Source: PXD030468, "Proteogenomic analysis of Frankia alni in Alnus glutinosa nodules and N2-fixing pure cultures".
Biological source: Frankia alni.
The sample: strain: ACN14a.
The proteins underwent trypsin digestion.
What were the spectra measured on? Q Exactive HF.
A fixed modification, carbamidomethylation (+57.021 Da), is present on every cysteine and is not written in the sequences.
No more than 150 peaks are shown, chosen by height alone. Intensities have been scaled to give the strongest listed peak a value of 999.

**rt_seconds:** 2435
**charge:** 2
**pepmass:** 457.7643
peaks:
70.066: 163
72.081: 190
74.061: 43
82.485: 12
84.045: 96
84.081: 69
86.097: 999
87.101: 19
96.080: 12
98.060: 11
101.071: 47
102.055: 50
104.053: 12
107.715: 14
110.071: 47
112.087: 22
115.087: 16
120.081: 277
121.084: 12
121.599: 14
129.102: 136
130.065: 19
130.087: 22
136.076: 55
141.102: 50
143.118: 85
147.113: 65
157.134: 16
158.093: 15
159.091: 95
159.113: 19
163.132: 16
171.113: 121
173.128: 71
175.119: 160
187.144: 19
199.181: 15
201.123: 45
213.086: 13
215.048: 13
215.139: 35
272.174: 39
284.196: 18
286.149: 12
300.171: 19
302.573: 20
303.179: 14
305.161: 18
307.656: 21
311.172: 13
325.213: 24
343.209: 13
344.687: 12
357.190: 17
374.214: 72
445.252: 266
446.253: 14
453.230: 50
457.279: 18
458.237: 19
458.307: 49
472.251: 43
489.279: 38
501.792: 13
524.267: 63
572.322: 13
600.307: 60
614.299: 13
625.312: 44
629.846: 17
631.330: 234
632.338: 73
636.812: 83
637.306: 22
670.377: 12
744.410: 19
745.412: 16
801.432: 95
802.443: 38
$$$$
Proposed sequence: IGLWAAQR
Estimated confidence: 0.99
Runners-up: none
Molecular formula: C42H67N13O10
Monoisotopic mass: 913.5134 Da
Bonds covered: 7 of 7
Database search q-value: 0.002
Species: Frankia alni
Observed mass: 913.514 Da
Interpreted peaks: 84.045 is imm(Q-NH3); 86.097 is imm(L/I); 87.101 is imm(L/I) isotope; 101.071 is imm(Q); 112.087 is imm(R-NH3); 143.118 is a2; 158.093 is y1-NH3; 159.091 is imm(W); 171.113 is b2; 175.119 is y1; 272.174 is int(LW-CO); 284.196 is b3; 286.149 is y2-NH3; 300.171 is int(LW); 303.179 is y2; 307.656 is y5-NH3^2; 357.190 is y3-NH3; 374.214 is y3; 445.252 is y4; 446.253 is y4 isotope; 614.299 is y5-NH3; 631.330 is y5; 632.338 is y5 isotope; 744.410 is y6; 745.412 is y6 isotope; 801.432 is y7; 802.443 is y7 isotope
Probably co-isolated: RVSEQFTAMFR, charge 3, m/z 457.90; its peaks: 343.209 is b3; 453.230 is y3; 472.251 is b4; 524.267 is y4; 600.307 is b5; 625.312 is y5